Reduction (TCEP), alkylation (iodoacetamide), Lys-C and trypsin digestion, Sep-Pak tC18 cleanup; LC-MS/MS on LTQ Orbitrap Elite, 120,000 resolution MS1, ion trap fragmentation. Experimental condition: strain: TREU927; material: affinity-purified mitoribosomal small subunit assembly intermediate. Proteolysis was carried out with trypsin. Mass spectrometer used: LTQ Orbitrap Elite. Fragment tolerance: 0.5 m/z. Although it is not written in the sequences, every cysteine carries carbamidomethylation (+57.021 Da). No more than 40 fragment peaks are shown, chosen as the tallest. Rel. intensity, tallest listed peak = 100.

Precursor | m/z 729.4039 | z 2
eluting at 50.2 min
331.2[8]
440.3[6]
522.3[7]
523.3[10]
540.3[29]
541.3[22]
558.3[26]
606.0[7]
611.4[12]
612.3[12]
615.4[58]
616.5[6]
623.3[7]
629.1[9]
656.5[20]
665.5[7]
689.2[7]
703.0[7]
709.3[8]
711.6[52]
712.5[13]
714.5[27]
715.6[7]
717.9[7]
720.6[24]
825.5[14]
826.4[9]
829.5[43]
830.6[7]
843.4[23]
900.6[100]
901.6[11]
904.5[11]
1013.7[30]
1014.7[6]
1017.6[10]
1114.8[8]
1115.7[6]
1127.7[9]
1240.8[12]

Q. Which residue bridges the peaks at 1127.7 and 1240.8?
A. Spacing 113.1 -> leucine or isoleucine (L/I), residue mass 113.1.

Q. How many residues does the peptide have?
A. Residue count: 15.

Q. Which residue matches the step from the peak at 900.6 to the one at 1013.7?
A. The peaks are 113.1 apart, matching leucine or isoleucine (L/I) with residue mass 113.1.

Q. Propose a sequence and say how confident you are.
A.
- GATNTLADVGNLLAK (99%)

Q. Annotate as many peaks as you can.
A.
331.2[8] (y3)
440.3[6] (unassigned)
522.3[7] (unassigned)
523.3[10] (unassigned)
540.3[29] (b6-H2O)
541.3[22] (unassigned)
558.3[26] (b6 or y5)
606.0[7] (y12-H2O++)
611.4[12] (b7-H2O)
612.3[12] (unassigned)
615.4[58] (y6)
616.5[6] (y6 isotope)
623.3[7] (unassigned)
629.1[9] (unassigned)
656.5[20] (y13-H2O++)
665.5[7] (y13++)
689.2[7] (unassigned)
703.0[7] (unassigned)
709.3[8] (unassigned)
711.6[52] (unassigned)
712.5[13] (unassigned)
714.5[27] (y7)
715.6[7] (y7 isotope)
717.9[7] (unassigned)
720.6[24] (prec-H2O++)
825.5[14] (b9-H2O)
826.4[9] (unassigned)
829.5[43] (y8)
830.6[7] (y8 isotope)
843.4[23] (b9)
900.6[100] (y9)
901.6[11] (y9 isotope)
904.5[11] (unassigned)
1013.7[30] (y10)
1014.7[6] (y10 isotope)
1017.6[10] (unassigned)
1114.8[8] (y11)
1115.7[6] (y11 isotope)
1127.7[9] (b12)
1240.8[12] (b13)

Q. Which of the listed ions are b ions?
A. b9, b12 and b13.

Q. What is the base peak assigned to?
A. The peak at m/z 900.6 is assigned to y9, which represents the last 9 residues (ADVGNLLAK), charge 1+.